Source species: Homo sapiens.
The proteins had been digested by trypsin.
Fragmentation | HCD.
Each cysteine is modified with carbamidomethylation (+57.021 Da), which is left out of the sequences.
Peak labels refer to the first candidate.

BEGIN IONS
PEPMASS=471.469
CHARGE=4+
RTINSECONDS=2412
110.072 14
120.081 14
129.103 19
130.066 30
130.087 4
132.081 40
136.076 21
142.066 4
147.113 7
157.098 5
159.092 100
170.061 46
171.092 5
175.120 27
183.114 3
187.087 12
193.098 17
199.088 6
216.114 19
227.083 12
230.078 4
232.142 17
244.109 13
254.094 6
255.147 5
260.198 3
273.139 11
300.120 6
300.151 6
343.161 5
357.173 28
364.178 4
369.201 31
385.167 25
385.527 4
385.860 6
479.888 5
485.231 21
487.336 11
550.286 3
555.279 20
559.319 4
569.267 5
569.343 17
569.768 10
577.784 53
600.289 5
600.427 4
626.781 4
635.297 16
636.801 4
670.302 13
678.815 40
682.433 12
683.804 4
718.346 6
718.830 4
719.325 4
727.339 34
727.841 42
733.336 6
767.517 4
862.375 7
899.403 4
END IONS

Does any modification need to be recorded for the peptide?
None.

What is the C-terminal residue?
R (arginine).

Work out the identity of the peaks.
y1 +R (175.120) | y2 +G (232.142) | y3 +H (369.201) | y4 +W (555.279) | y9^2 (577.784) | y9^3 (385.527) | y10^2 +D (635.297) | y11^2 +S (678.815) | y12^2 +P (727.339) | y12^3 (485.231) | b2 +WG (244.109) | y9-NH3^2 (569.267) | y10-NH3^2 (626.781) | y11-NH3^2 (670.302) | y12-NH3^2 (718.830) | a2 (216.114) | internal DN (230.078) | internal PSD (300.120) | H immonium (110.072) | W immonium (159.092) | y12^2+i (727.841)

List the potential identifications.
WGWPSDNRSNQWHGR [0.99]

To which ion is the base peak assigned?
The ion observed at m/z 159.092 is W immonium. It represents the immonium ion of tryptophan.

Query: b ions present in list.
b2.

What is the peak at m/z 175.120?
It is y1 at m/z 175.120: the last residue (R), charge 1+.

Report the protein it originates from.
RNA guanine-N7 methyltransferase activating subunit (RAMAC, Q9BTL3), residues 71 to 85; number of other genes with the same peptide: 1.